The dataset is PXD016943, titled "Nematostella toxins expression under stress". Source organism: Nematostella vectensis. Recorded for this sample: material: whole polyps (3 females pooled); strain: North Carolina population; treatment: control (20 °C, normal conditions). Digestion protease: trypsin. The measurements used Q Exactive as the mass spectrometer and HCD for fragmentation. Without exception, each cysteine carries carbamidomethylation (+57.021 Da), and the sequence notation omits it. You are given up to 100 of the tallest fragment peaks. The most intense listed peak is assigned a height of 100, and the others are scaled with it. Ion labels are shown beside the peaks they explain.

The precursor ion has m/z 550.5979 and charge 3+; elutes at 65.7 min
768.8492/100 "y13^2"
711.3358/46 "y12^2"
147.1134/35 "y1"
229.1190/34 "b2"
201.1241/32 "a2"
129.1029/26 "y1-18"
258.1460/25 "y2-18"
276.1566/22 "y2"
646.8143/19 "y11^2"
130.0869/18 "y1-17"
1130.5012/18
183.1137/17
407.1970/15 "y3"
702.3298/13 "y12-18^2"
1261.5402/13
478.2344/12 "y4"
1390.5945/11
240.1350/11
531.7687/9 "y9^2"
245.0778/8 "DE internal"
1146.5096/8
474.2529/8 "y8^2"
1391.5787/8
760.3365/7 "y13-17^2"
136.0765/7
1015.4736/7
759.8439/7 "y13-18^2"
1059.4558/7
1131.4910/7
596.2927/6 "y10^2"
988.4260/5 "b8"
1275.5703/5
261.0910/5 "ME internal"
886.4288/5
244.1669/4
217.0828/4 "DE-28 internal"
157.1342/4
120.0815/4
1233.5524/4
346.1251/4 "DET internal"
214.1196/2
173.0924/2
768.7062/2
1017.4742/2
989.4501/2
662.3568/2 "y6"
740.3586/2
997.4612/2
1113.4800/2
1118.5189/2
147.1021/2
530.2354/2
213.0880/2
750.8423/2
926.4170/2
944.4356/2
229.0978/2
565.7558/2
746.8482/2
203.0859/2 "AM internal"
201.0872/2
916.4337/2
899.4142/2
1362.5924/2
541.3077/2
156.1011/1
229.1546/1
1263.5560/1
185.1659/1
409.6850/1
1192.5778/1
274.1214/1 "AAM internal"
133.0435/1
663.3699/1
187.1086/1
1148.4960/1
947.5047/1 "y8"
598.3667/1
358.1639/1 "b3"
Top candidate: IDETEDRELAAMEK
Confidence: confident
Modifications: none
Precursor mass error: +6.3 ppm
Intensity explained: 71%
Bonds covered: 11 of 13
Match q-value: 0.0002
Protein match: Tropomyosin (NEMVEDRAFT_v1g210012, A7SC63)
Residues: 21-34
Precursor neutral mass: 1648.772 Da
Order taken from the database: R7-E8, L9-A10